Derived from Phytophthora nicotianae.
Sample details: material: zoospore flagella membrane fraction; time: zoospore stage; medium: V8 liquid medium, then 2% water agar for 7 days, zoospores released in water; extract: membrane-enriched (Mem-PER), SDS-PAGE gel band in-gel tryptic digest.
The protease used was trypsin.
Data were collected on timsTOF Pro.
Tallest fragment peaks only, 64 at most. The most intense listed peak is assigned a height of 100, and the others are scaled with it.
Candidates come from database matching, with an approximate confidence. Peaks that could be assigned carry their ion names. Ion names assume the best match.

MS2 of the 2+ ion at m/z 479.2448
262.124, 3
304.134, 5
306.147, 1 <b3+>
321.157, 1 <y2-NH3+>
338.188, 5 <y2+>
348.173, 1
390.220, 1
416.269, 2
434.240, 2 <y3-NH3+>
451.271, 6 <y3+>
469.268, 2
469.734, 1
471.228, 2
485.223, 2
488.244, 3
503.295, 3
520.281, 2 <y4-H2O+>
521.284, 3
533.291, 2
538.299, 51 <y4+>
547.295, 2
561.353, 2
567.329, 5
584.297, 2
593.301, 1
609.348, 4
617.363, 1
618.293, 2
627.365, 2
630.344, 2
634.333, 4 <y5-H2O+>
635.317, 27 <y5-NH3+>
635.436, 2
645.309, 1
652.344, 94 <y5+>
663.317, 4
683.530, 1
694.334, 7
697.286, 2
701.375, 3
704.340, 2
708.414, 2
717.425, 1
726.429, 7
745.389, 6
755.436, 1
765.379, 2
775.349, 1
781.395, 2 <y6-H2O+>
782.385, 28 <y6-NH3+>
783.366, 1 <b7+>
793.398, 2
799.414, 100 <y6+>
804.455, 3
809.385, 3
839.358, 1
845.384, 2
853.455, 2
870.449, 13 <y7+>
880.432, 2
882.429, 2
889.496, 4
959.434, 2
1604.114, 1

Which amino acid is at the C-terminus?
Arginine, symbol R.

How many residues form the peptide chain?
8 residues long.

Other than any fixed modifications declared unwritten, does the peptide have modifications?
No, none.

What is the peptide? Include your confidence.
SAFNSLYR
Assignment confidence: firm, 99%

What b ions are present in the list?
b3 and b7.

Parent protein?
Serine/threonine-protein phosphatase (AM587_10013360, A0A0W8DKA6), residues 572 to 579 (other genes whose proteins hold it: 2).

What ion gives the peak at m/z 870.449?
The ion at m/z 870.449 is y7+, corresponding to the last 7 residues (AFNSLYR), charge 1+.